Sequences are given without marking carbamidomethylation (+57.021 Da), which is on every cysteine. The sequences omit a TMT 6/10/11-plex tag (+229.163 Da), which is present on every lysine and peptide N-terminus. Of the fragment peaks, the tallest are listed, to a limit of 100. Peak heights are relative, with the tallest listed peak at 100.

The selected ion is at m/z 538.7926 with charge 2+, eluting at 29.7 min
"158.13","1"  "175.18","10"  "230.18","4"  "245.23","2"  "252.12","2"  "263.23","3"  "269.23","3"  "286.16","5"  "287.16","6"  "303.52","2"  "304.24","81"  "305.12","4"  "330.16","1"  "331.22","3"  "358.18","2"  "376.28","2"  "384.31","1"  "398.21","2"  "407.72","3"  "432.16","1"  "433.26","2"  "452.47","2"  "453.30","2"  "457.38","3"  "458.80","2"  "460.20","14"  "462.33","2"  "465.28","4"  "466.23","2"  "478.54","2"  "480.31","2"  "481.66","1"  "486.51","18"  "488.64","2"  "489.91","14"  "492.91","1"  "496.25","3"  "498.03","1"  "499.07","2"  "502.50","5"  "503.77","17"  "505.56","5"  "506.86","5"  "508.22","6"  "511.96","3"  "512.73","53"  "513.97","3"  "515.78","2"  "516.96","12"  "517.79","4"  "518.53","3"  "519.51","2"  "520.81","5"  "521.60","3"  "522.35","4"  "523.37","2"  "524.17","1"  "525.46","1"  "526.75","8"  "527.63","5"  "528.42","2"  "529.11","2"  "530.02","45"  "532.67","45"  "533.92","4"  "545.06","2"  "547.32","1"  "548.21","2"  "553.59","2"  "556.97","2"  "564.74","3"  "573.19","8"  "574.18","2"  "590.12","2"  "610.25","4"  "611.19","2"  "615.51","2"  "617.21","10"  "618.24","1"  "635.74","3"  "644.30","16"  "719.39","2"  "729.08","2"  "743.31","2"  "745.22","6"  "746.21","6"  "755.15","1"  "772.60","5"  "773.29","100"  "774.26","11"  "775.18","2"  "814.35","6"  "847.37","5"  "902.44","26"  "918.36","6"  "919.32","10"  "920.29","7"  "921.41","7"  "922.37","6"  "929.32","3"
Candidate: TEIAEER
Estimated probability: 98%
Could also be: none found
Mods: only the fixed ones
Elemental formula: C42[13C]4H78N11[15N]O17
Theoretical neutral mass: 1075.5712 Da
Error: -0.6 ppm
Intensity explained: 46%
Bonds covered: 6 of 6
From protein: Son of sevenless homolog 2 (Sos2, Q02384)
Precursor neutral mass: 1075.571 Da
Order taken from the database: none
Annotation: 175.18 (y1), 304.24 (y2), 617.21 (y5), 746.21 (y6), 331.22 (b1), 460.20 (b2), 573.19 (b3), 644.30 (b4), 773.29 (b5), 902.44 (b6), 286.16 (y2-H2O), 530.02 (precursor-H2O(2+)), 574.18 (b3 M+1), 618.24 (y5 M+1), 774.26 (b5 M+1)

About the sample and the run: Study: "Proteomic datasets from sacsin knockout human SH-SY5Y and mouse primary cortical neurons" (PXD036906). organism=Mus musculus. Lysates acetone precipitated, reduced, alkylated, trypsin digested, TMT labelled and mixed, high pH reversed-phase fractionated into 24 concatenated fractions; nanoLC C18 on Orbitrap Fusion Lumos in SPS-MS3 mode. The peptides come from proteins digested with trypsin. Precursor fragmentation: CID. MS2 resolution: low (0.5 m/z tolerance).